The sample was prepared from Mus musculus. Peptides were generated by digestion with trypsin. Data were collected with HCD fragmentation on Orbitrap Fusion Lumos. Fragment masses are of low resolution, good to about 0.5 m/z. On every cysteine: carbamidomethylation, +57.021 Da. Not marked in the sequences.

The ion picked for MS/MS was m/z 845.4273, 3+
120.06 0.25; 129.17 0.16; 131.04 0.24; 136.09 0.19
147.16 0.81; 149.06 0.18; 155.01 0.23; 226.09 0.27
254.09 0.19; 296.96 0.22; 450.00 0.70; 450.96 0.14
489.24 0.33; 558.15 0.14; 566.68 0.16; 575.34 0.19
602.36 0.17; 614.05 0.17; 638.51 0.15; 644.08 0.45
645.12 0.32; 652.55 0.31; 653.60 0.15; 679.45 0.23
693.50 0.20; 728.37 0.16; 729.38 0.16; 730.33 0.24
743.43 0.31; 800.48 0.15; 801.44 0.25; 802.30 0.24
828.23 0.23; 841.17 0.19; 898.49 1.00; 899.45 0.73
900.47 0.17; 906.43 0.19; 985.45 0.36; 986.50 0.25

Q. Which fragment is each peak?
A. 147.16 y1+; 489.24 y4+; 602.36 y5+; 730.33 y6+; 801.44 y7+; 898.49 y8+; 450.00 y8++; 985.45 y9+; 743.43 b6+; 906.43 b7+; 575.34 b9++; 652.55 b11++; 155.01 b2-H2O+; 120.06 imm. F; 136.09 imm. Y; 899.45 y8+ 13C; 986.50 y9+ 13C

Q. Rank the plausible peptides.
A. DGDRLWYENPGVFSPAQLTQLK [99%]

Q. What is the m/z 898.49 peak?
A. The peak at m/z 898.49 is the ion y8+, which here means the last 8 residues (PAQLTQLK), charge 1+.

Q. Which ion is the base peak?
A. m/z 898.49 represents y8+, namely the last 8 residues (PAQLTQLK), charge 1+.

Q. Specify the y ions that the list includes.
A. y1, y4, y5, y6, y7, y8 and y9.

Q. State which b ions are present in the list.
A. b6, b7, b9 and b11.